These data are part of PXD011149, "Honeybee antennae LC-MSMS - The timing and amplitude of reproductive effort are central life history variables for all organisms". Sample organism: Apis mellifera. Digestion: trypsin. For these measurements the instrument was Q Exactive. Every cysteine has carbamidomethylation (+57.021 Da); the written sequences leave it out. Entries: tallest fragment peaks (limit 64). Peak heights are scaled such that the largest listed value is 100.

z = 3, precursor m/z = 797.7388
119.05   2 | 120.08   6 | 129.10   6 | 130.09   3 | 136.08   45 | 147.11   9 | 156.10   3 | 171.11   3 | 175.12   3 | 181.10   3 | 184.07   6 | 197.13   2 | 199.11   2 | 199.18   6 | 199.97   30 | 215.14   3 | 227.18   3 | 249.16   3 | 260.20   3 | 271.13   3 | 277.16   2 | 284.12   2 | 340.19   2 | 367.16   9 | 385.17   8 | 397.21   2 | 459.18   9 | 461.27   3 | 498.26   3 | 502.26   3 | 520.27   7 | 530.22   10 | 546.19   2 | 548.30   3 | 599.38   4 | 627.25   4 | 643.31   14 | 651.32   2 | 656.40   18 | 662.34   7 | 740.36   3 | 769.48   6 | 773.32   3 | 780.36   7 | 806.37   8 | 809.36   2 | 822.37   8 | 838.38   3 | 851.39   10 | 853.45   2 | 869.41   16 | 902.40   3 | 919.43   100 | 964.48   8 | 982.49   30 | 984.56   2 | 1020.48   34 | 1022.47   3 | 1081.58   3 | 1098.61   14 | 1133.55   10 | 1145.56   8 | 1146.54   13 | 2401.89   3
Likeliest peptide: EPLPTMEAIYLITPCNSSVQK, firm
Mods: only the fixed ones
Monoisotopic mass: 2390.1862 Da
Precursor mass error: +3.5 ppm
Explained intensity: 66%
Bonds covered: 12 of 20
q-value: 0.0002
Protein: Protein ROP isoform X1 (LOC412924, A0A7M7IGK8)
Position in protein: 66-86
Species: Apis mellifera
Measured neutral mass: 2390.195 Da
Order taken from the database: E1-L3, P4-A8, S18-Q20
Fragment assignments:
919.43,y8
136.08,immonium Y
1020.48,y9
982.49,b9
869.41,b8
643.31,PTMEAI internal
851.39,b8-H2O
1133.55,y10
530.22,PTMEA internal
147.11,y1
1145.56,b10
964.48,b9-H2O
822.37,y7
520.27,b5-H2O
662.34,y6
780.36,b7-H2O
129.10,y1-H2O
199.18,LI-CO internal
548.30,y5
902.40,y8-NH3
461.27,y4
215.14,IT internal
249.16,IY-CO internal
130.09,y1-NH3
227.18,LI internal
277.16,IY internal
651.32,b6-H2O
340.19,b3
197.13,IT-H2O internal
199.11,a2